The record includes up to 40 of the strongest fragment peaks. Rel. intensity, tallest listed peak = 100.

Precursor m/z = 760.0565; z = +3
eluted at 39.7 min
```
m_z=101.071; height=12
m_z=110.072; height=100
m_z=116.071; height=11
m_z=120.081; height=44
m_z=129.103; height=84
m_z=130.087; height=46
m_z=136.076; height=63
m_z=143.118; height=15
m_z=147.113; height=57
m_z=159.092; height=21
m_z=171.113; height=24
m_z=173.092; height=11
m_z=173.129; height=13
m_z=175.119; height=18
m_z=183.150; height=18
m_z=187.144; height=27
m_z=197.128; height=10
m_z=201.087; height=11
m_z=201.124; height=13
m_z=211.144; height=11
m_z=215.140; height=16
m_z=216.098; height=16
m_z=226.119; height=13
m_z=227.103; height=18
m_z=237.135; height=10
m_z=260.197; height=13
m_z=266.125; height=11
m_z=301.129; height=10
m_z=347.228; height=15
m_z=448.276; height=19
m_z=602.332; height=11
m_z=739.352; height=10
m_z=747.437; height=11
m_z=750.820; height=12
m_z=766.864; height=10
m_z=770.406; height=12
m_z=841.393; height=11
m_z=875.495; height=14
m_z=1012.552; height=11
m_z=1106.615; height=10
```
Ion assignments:
ion	m/z
Imm-Q	101.07
Imm-H	110.07
y1-H2O	129.10
y1-NH3	130.09
Imm-Y	136.08
a2	143.12
y1	147.11
Imm-W	159.09
b2	171.11
internal-SL-CO	173.13
internal-LT-CO	187.14
internal-LT-H2O	197.13
internal-SL	201.12
internal-LT	215.14
internal-HV	237.14
y2	260.20
internal-HQ	266.13
internal-HY	301.13
y3	347.23
y4	448.28
b7	739.35
y6	747.44
y12^2+	770.41
y7	875.50
y8	1012.55
Proposed sequence: IGSNMHVLNHYHQWLTSLK - secure, 99%
Formula: C103H156N30O27S
Monoisotopic mass: 2277.1477 Da
Mass error: -0.0 ppm
Backbone bonds with an ion: 9 of 18
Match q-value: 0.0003

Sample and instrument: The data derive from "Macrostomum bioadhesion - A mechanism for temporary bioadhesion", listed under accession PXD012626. The sample under study is from Macrostomum lignano. Sample details: strain: DV1. Digestion protease: trypsin. The fragmentation method was HCD, and the measurements were made on Q Exactive.